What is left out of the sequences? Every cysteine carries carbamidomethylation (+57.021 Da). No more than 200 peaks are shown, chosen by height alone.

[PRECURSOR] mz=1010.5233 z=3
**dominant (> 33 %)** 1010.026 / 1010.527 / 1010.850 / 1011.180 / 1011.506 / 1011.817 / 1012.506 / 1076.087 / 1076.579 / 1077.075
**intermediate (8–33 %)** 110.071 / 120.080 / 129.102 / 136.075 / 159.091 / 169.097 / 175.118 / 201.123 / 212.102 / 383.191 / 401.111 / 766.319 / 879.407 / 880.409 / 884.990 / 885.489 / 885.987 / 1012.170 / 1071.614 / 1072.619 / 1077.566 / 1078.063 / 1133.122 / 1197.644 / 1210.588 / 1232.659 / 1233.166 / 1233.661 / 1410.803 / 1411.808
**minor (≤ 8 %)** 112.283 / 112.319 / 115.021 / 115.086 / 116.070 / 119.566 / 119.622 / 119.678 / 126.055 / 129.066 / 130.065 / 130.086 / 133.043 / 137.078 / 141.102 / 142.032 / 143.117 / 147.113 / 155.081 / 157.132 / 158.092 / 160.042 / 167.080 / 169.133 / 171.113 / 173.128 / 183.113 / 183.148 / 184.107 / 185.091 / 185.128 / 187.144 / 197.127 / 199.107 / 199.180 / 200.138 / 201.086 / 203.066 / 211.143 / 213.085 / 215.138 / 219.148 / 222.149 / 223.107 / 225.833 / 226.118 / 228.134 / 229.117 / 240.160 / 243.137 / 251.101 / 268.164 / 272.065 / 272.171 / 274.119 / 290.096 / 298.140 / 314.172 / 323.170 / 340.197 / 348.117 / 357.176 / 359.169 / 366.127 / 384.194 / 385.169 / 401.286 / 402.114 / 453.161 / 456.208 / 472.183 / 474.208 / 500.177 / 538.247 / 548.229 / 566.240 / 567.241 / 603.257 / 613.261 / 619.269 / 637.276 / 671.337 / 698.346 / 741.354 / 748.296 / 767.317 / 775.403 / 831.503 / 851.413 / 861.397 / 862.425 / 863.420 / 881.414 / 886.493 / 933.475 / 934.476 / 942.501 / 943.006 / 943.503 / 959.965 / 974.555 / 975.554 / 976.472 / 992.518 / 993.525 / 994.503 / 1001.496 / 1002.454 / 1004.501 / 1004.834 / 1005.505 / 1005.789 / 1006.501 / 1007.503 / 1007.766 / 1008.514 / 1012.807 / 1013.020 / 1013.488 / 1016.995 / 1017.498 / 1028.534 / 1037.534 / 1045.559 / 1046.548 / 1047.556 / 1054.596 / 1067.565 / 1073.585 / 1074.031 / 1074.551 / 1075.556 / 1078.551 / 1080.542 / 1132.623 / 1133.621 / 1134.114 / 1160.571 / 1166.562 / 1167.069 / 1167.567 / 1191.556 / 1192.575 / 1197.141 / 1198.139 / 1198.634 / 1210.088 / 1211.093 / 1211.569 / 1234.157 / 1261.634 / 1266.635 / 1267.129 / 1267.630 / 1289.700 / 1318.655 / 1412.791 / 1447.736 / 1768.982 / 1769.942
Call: YSDSLAEIPAVDPNFPNKPPLTFDIIR (0.99)
Chemical formula: C140H213N33O42; Precursor error: -2.1 ppm; Matched intensity: 44%; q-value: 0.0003; Observed mass: 3028.548 Da
Annotation:
| m/z | ion |
|---|---|
| 120.080 | Imm-F |
| 136.075 | Imm-Y |
| 137.078 | Imm-Y isotope |
| 141.102 | PA-CO internal |
| 143.117 | AV-CO internal |
| 157.132 | LA-CO internal |
| 158.092 | y1-NH3 |
| 169.097 | PA internal |
| 171.113 | AV internal |
| 173.128 | SL-CO internal |
| 175.118 | y1 |
| 183.113 | SL-H2O internal |
| 183.148 | IP-CO internal |
| 184.107 | PN-CO internal |
| 185.091 | DP-CO internal |
| 185.128 | LA internal |
| 187.144 | LT-CO internal |
| 197.127 | LT-H2O internal |
| 201.086 | AE internal |
| 201.123 | SL internal |
| 203.066 | SD internal |
| 211.143 | IP internal |
| 212.102 | PN internal |
| 213.085 | DP internal |
| 215.138 | LT internal |
| 223.107 | a2 |
| 229.117 | DI internal |
| 251.101 | b2 |
| 268.164 | PAV internal |
| 290.096 | SDS internal |
| 314.172 | LAE internal |
| 340.197 | PNK internal |
| 348.117 | b3-H2O |
| 359.169 | PNF internal |
| 366.127 | b3 |
| 383.191 | PAVD internal |
| 384.194 | PAVD internal isotope |
| 401.286 | y3 |
| 453.161 | b4 |
| 538.247 | a5 |
| 548.229 | b5-H2O |
| 566.240 | b5 |
| 567.241 | b5 isotope |
| 619.269 | b6-H2O |
| 637.276 | b6 |
| 671.337 | PPLTFD internal |
| 766.319 | b7 |
| 767.317 | b7 isotope |
| 851.413 | a8 |
| 861.397 | b8-H2O |
| 879.407 | b8 |
| 880.409 | b8 isotope |
| 881.414 | b8 2nd isotope |
| 884.990 | y15 2+ |
| 885.489 | y15 2+ isotope |
| 885.987 | y15 2+ 2nd isotope |
| 886.493 | y15 2+ 3rd isotope |
| 942.501 | y16 2+ |
| 943.006 | y16 2+ isotope |
| 943.503 | y16 2+ 2nd isotope |
| 974.555 | y8 |
| 975.554 | y8 isotope |
| 976.472 | b9 |
| 1004.501 | precursor-H2O 3+ |
| 1004.834 | precursor-H2O 3+ isotope |
| 1010.527 | precursor 3+ |
| 1054.596 | y9-NH3 |
| 1067.565 | y19-NH3 2+ |
| 1071.614 | y9 |
| 1072.619 | y9 isotope |
| 1076.087 | y19 2+ |
| 1132.623 | y20 2+ |
| 1133.122 | y20 2+ isotope |
| 1133.621 | y20 2+ 2nd isotope |
| 1134.114 | y20 2+ 3rd isotope |
| 1197.141 | y21 2+ |
| 1197.644 | y21 2+ isotope |
| 1198.139 | y21 2+ 2nd isotope |
| 1198.634 | y21 2+ 3rd isotope |
| 1232.659 | y22 2+ |
| 1233.166 | y22 2+ isotope |
| 1233.661 | y22 2+ 2nd isotope |
| 1234.157 | y22 2+ 3rd isotope |
| 1410.803 | y12 |
| 1411.808 | y12 isotope |
| 1768.982 | y15 |

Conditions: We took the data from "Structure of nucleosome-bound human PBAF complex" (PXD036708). Sampled organism(s): Homo sapiens. Sample conditions: strain: Expi293F; material: purified recombinant PBAF complex bound to acetylated nucleosome; treatment: DSS cross-linking with ADP-BeF3. Cleaved with trypsin. For these measurements the instrument was Q Exactive and fragmentation was done by HCD.